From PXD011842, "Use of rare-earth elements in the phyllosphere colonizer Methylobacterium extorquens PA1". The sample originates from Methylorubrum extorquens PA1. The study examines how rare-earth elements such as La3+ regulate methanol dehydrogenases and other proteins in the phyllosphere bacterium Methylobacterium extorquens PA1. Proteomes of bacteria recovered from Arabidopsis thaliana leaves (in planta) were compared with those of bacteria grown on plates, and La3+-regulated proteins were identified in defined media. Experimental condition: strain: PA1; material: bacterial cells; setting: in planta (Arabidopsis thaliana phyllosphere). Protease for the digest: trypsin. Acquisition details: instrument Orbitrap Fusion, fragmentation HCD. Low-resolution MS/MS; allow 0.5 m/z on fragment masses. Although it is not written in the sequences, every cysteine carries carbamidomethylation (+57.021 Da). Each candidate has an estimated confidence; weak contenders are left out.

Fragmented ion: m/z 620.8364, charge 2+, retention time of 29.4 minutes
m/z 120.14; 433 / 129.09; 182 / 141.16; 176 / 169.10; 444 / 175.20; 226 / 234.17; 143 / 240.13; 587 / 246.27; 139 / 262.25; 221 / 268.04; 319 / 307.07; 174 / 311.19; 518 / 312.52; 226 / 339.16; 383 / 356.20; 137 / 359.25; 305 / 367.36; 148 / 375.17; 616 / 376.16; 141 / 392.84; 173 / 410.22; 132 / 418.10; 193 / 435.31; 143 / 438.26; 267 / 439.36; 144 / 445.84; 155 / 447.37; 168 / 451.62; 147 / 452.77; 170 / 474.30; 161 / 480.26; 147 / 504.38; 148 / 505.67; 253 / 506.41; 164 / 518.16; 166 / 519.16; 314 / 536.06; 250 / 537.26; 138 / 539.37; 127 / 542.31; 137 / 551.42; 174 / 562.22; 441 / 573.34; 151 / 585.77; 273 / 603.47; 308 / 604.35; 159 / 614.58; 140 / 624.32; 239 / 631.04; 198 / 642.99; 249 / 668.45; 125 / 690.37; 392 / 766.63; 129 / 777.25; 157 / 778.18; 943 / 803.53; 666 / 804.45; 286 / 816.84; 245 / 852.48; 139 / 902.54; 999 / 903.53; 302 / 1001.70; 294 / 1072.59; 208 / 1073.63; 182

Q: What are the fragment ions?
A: [(175.20, "y1"), (418.10, "y3"), (562.22, "y5"), (690.37, "y6"), (803.53, "y7"), (902.54, "y8"), (1001.70, "y9"), (1072.59, "y10"), (169.10, "b2"), (240.13, "b3"), (339.16, "b4"), (438.26, "b5"), (551.42, "b6"), (141.16, "a2"), (311.19, "a4"), (410.22, "a5"), (804.45, "y7 isotope"), (903.53, "y8 isotope")]

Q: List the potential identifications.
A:
1) APAVVIQGSNER (very strong, 99%)

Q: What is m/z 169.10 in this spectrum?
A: You are looking at b2 at m/z 169.10, which corresponds to the first 2 residues (AP), charge 1+.

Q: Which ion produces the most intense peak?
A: The ion at m/z 902.54 is y8, corresponding to the last 8 residues (VIQGSNER), charge 1+.

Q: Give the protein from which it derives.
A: Histidine--tRNA ligase (hisS, A0AAX3WJ73), residues 438 to 449.